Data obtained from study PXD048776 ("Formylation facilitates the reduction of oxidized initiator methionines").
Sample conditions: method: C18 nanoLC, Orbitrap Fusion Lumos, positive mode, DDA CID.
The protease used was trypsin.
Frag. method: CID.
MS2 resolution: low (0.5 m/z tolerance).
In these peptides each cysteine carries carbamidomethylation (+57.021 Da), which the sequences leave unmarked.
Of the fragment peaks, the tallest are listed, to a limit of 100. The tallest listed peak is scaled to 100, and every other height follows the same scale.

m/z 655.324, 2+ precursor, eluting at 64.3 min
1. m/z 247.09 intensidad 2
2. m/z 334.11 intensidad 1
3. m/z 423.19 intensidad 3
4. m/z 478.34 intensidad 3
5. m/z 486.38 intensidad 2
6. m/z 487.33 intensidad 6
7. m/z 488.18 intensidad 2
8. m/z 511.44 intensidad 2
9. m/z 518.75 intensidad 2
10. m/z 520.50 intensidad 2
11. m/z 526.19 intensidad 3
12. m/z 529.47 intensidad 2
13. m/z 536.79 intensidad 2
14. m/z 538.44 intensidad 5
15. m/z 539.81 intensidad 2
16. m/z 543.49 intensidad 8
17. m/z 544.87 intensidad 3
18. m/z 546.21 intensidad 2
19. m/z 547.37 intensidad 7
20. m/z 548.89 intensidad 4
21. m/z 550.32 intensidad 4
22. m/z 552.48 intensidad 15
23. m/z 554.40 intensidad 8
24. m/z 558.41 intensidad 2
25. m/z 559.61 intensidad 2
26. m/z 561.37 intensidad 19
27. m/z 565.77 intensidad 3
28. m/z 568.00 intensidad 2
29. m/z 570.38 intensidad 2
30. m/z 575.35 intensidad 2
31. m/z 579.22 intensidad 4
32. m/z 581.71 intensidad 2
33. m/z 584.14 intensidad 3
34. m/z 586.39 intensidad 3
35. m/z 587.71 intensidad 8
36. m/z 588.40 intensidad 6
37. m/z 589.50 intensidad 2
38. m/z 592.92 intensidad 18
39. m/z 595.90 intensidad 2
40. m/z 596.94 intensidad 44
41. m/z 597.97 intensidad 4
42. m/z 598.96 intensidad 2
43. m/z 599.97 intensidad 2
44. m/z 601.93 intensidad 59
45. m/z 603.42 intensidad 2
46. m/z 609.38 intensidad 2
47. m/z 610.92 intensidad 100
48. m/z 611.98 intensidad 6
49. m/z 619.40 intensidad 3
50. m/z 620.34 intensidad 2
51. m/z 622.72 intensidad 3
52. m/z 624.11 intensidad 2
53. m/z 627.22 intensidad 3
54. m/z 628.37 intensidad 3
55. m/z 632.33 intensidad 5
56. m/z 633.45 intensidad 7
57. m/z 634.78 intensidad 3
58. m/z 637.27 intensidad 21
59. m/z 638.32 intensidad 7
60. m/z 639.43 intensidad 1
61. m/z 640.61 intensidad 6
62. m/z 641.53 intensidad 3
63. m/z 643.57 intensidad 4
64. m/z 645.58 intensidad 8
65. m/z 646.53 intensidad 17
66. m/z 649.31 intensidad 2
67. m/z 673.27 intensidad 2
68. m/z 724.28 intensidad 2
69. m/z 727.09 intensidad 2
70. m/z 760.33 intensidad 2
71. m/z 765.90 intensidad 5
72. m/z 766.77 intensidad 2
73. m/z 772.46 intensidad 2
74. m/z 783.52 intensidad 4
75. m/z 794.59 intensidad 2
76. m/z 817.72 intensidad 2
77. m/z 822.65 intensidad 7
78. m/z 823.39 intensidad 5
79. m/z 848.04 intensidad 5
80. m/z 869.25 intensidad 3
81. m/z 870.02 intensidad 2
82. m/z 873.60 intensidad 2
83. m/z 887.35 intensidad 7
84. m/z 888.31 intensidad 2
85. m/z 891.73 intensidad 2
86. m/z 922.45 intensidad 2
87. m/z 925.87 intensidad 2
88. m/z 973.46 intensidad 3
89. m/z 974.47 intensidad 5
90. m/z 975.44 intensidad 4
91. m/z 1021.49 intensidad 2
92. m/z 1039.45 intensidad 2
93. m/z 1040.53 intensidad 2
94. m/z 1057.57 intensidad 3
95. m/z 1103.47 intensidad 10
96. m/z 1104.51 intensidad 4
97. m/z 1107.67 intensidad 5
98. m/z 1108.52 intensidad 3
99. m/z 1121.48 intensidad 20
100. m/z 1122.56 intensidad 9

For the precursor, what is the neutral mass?
1308.633 Da, obtained as 2 × (m/z − 1.00728).

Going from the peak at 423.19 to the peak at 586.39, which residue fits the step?
The match is tyrosine (Y): gap 163.20, residue mass 163.06.

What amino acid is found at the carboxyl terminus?
That is alanine (A).

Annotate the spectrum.
423.19 [y4], 586.39 [y5], 760.33 [y7], 550.32 [b5], 637.27 [b6], 724.28 [b7], 887.35 [b8], 974.47 [b9], 1121.48 [b10], 561.37 [b10++], 610.92 [b11++], 554.40 [y10-H2O++], 619.40 [b6-H2O], 1103.47 [b10-H2O], 552.48 [b10-H2O++], 601.93 [b11-H2O++], 646.53 [precursor-H2O++], 638.32 [b6 M+1], 888.31 [b8 M+1], 1104.51 [b10-H2O M+1], 1122.56 [b10 M+1]

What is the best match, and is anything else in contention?
IAHDISSYSFVA
Reliability: 0.99

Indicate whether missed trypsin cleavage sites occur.
No missed sites.